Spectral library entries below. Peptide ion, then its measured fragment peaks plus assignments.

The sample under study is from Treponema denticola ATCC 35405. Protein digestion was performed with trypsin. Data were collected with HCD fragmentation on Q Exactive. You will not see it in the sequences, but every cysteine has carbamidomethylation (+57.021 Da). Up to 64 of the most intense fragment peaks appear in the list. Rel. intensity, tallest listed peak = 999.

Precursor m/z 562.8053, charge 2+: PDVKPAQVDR
120.081 113
129.102 728
130.086 56
133.043 22
136.076 175
141.102 56 <int. PA-CO>
147.113 89
153.066 24
155.118 27
158.093 72 <y1-NH3>
169.097 35 <int. PA>
173.129 22
175.119 399 <y1>
183.113 36
185.092 121 <a2>
185.165 113
187.108 31
200.139 120 <int. QV-CO>
201.123 23
213.087 740 <b2>
213.159 33
215.114 26
215.139 23
217.081 21
218.060 41
228.135 44 <int. QV>
228.171 74 <int. VK>
232.139 25
233.165 54
234.145 55
244.165 23
257.113 20
261.160 42
266.149 24
273.120 28 <y2-NH3>
283.144 23
284.161 26 <a3>
286.151 54
290.145 23 <y2>
297.156 91 <int. PAQ>
302.150 22
312.155 103 <b3>
343.185 58 <y6²⁺>
347.229 22
349.152 20
361.118 102
383.205 20
396.224 31 <int. PAQV>
400.232 38
407.233 49 <y7²⁺>
446.272 89
511.251 30 <int. PAQVD>
517.273 28 <y4>
588.309 65 <y5>
656.378 22
668.339 53 <y6-NH3>
673.400 130
685.363 999 <y6>
748.373 61
813.460 117 <y7>
911.437 123
912.523 52 <y8>
1010.504 21
1027.554 48 <y9>
Reliability: very strong, 99%